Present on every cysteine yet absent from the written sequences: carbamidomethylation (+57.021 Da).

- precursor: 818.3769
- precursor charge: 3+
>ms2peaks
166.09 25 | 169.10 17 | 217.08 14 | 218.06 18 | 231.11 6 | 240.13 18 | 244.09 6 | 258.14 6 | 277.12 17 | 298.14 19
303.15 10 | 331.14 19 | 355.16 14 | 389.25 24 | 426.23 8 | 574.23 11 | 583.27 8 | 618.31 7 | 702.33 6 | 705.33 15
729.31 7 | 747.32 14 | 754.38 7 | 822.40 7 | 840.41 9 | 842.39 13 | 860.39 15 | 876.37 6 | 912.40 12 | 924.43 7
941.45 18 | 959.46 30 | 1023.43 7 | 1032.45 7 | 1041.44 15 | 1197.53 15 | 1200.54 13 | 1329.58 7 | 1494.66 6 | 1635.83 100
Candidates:
#1 CGINEKGTVPAEGVEKEGSTDEF [90%]
Modified residues: only the fixed ones
Precursor error: +1.0 ppm
Share of listed intensity explained: 58%
Bond coverage: 10 of 22
Measured neutral mass: 2452.109 Da
Residues whose order the peaks leave open: C1-G2, N4-E5, G7-T8, P10-E12, G13-V14, K16-E22
Matched peaks:
959.46,b9+
166.09,y1+
298.14,internal-PAE
331.14,b3+
240.13,internal-EK-H2O
218.06,b2+
941.45,b9-H2O+
169.10,internal-PA
277.12,y2-H2O+
860.39,b8+
1197.53,y11+
1041.44,y9+
355.16,internal-PAEG
217.08,internal-TD
842.39,b8-H2O+
912.40,y8+
574.23,b5+
303.15,a3+
583.27,internal-PAEGVE
1023.43,y9-H2O+
258.14,internal-EK
702.33,b6+
244.09,internal-NE
1494.66,y14+

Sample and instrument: The sample analysed here came from Caenorhabditis elegans. Sample details: strain: syp-4::ha(ie29); gfp::cosa-1(meIs8); genotype: HA-tagged SYP-4, GFP-tagged COSA-1; material: meiotic nuclei from germline; time: young adult (48 hours after L1); medium: peptone-enriched nematode growth medium with E. coli OP50; treatment: bait: anti-HA antibody (SYP-4::HA); extract: anti-HA immunoprecipitation, in-gel digestion. Proteins were cut into peptides with chymotrypsin.